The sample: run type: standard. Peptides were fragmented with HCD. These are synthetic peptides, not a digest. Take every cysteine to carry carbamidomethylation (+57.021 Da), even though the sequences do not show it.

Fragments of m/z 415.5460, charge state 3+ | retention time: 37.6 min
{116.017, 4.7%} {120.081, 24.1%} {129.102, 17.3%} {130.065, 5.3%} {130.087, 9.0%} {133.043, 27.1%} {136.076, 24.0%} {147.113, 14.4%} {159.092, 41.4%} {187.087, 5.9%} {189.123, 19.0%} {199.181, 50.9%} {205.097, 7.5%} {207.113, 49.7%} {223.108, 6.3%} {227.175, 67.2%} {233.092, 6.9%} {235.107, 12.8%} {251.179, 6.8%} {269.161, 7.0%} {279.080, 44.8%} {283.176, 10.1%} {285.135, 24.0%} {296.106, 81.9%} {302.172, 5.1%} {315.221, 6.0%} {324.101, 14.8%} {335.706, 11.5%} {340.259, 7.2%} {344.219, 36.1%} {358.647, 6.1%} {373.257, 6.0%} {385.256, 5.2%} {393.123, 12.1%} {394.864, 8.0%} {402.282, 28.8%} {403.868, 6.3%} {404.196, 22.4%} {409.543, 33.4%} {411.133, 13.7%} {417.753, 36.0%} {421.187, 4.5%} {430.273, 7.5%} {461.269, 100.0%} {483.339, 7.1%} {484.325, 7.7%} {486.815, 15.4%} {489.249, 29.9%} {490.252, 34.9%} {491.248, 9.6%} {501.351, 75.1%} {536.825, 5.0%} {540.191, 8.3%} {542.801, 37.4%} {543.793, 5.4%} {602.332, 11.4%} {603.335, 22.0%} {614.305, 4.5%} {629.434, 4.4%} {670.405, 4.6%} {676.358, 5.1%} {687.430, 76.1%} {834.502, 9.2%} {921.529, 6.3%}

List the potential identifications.
CYSFWVRVK
Confidence: 99%

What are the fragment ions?
120.08 (imm(F)) | 129.10 (y1-H2O) | 130.09 (y1-NH3) | 133.04 (a1) | 136.08 (imm(Y)) | 147.11 (y1) | 159.09 (imm(W)) | 207.11 (internal-SF-CO) | 235.11 (internal-SF) | 251.18 (y4++) | 296.11 (a2) | 324.10 (b2) | 335.71 (y5-NH3++) | 344.22 (y5++) | 385.26 (y3-NH3) | 393.12 (b3-H2O) | 402.28 (y3) | 409.54 (precursor-H2O+++) | 411.13 (b3) | 417.75 (y6++) | 421.19 (internal-SFW) | 461.27 (y7++) | 483.34 (y4-H2O) | 484.33 (y4-NH3) | 501.35 (y4) | 540.19 (b4-H2O) | 542.80 (y8++) | 670.41 (y5-NH3) | 687.43 (y5) | 834.50 (y6) | 921.53 (y7)

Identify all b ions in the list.
b2 and b3.

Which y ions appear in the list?
y1, y3, y4, y5, y6, y7 and y8.